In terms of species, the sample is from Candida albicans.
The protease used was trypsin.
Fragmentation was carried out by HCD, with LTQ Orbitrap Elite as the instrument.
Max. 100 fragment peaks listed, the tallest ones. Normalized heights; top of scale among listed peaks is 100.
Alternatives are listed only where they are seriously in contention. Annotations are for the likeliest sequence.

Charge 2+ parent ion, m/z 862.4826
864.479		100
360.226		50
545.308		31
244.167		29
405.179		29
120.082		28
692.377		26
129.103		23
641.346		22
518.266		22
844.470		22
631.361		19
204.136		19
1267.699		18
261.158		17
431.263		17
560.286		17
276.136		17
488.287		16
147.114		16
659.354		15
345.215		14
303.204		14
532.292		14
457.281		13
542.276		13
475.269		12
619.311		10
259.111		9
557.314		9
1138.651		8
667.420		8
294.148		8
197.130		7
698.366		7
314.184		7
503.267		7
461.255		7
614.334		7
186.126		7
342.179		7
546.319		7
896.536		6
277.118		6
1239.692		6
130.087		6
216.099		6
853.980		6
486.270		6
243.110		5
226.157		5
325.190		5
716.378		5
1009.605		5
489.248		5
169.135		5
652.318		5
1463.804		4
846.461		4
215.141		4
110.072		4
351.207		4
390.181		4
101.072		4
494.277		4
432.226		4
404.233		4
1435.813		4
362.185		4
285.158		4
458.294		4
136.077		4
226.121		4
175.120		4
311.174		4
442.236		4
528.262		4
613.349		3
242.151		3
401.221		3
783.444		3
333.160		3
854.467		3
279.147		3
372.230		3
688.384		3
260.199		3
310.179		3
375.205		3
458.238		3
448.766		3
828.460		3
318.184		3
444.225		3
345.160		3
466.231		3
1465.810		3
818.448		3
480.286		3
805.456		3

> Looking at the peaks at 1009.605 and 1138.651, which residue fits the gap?
The residue matching the gap of 129.046 is glutamate (E), residue mass 129.043.

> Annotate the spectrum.
y3 = 360.226; y1-H2O = 129.103; b11 = 1267.699; y2 = 261.158; y1 = 147.114; y4 = 457.281; b10 = 1138.651; b8 = 896.536; y1-NH3 = 130.087; p-NH3^2 = 853.980; b9 = 1009.605; b13 = 1463.804; b7 = 783.444; b8^2 = 448.766; y7 = 828.460

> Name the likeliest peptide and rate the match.
RIPESSLLLEEPVNK
Posterior probability: 90%
Lower-ranked matches: none in contention

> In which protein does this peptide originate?
Corticosteroid-binding protein (CBP1, P31225), residues 214 to 228.

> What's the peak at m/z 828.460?
The ion observed at m/z 828.460 is y7. It represents the last 7 residues (LEEPVNK), charge 1+.